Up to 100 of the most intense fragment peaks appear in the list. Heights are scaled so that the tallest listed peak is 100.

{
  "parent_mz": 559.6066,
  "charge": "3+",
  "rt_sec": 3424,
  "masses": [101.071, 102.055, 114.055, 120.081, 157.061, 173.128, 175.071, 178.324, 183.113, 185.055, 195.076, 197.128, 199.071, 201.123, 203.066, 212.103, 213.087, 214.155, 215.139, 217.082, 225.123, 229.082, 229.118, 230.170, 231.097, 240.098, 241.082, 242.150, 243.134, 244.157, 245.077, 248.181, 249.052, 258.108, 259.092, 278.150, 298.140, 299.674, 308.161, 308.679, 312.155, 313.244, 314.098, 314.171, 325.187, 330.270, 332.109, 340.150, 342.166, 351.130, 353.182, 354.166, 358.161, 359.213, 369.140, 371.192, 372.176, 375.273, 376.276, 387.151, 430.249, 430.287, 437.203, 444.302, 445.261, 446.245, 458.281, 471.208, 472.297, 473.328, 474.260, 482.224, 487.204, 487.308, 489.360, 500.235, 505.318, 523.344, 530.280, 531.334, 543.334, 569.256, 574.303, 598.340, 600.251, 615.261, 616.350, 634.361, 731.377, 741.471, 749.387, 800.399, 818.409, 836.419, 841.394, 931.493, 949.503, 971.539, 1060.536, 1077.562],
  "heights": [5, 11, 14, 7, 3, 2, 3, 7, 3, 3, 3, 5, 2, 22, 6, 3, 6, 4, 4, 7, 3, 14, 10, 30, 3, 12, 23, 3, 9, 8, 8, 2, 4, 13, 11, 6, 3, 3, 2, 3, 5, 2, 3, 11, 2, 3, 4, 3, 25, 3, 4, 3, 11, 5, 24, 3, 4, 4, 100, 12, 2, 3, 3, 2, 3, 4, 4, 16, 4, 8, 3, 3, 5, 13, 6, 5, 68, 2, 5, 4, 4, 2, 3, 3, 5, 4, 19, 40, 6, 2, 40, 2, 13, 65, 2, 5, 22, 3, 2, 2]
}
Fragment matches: 376.276 -> y1+, 505.318 -> y2+, 634.361 -> y3+, 749.387 -> y4+, 836.419 -> y5+, 949.503 -> y6+, 1077.562 -> y7+, 114.055 -> b1+, 229.082 -> b2+, 342.166 -> b3+, 471.208 -> b4+, 600.251 -> b5+, 841.394 -> b7+, 487.308 -> y2-H2O+, 244.157 -> y2-H2O++, 616.350 -> y3-H2O+, 308.679 -> y3-H2O++, 731.377 -> y4-H2O+, 818.409 -> y5-H2O+, 931.493 -> y6-H2O+, 1060.536 -> y7-NH3+, 530.280 -> y7-H2O++, 314.171 -> a3+, 173.128 -> int LS-CO, 175.071 -> int SD-CO, 183.113 -> int LS-H2O, 185.055 -> int SD-H2O, 201.123 -> int LS, 203.066 -> int SD, 214.155 -> int QL-CO, 215.139 -> int LE-CO, 217.082 -> int DE-CO, 225.123 -> int LE-H2O, 229.118 -> int DL, 231.097 -> int EE-CO, 240.098 -> int EQ-H2O, 241.082 -> int EE-H2O, 242.150 -> int QL, 243.134 -> int LE, 245.077 -> int DE, 258.108 -> int EQ, 259.092 -> int EE, 314.098 -> int SDE-H2O, 332.109 -> int SDE, 340.150 -> int DLE-H2O, 353.182 -> int EQL-H2O, 354.166 -> int LEE-H2O, 358.161 -> int DLE, 369.140 -> int EEQ-H2O, 371.192 -> int EQL, 372.176 -> int LEE, 387.151 -> int EEQ, 487.204 -> int DLEE, 500.235 -> int LEEQ, 101.071 -> imm(Q), 102.055 -> imm(E), 230.170 -> whole tag
Top candidate: [Acetyl]-ADLEEQLSDEEK[TMT6plex] (0.99)
Mods: acetylation on the N-terminus and a TMT 6/10/11-plex tag on K12
Theoretical neutral mass: 1675.7991 Da
Share of listed intensity explained: 84%
Protein: F-actin-capping protein subunit alpha-2 (Capza2, P47754)
Location: 2-13
Observed mass: 1675.798 Da
Order not fixed by the main ion series: none

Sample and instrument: The sample under study is from Mus musculus. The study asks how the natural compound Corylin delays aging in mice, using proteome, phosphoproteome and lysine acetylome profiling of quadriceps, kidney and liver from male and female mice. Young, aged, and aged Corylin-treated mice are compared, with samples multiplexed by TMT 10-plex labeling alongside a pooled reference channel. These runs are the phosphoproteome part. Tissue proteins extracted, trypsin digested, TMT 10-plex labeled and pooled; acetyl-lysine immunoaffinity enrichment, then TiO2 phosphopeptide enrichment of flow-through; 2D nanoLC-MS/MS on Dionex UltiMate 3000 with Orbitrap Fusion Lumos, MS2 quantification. Recorded for this sample: strain: C57BL/6J; material: quadriceps muscle; extract: TiO2 phosphopeptide enrichment (acetyl-lysine flow-through); sex: male; mixed groups: young, aged, aged + Corylin, pooled reference. Peptides were produced with trypsin as the protease. Which instrument? Orbitrap Fusion Lumos.